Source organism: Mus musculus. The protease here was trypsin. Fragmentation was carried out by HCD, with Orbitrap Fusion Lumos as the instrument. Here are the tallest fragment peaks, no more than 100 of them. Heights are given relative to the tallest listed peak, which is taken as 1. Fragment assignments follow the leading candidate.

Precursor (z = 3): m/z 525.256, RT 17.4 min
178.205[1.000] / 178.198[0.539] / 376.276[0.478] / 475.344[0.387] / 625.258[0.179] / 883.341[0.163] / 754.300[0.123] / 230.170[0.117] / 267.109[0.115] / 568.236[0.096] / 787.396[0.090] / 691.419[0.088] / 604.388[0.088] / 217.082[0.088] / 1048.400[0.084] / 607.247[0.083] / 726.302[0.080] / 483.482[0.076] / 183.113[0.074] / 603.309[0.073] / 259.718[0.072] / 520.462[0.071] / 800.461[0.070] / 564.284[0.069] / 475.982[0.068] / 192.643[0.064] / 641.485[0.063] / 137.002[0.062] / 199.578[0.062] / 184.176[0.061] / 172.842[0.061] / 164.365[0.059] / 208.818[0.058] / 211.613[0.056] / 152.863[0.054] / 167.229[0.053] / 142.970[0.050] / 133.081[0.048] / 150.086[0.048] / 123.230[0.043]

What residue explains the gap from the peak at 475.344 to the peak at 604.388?
Between the peaks lies a gap of 129.044, matching glutamate (E), for which the residue mass is 129.043.

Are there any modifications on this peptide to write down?
Yes, as follows: a TMT 6/10/11-plex tag on K12.

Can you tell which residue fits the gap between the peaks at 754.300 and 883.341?
The gap is 129.041, which matches glutamate (E), residue mass 129.043.

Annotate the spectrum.
y1 +K[TMT6plex] 376.276
y2 +V 475.344
y3 +E 604.388
y4 +S 691.419
b2 +HE 267.109
b5 +ETA 568.236
b6 +G 625.258
b7 +E 754.300
b8 +E 883.341
b6-H2O 607.247
a7 726.302
intact tag 230.170

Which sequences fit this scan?
1) HEETAGEESEVK[TMT6plex] (confidence 99%)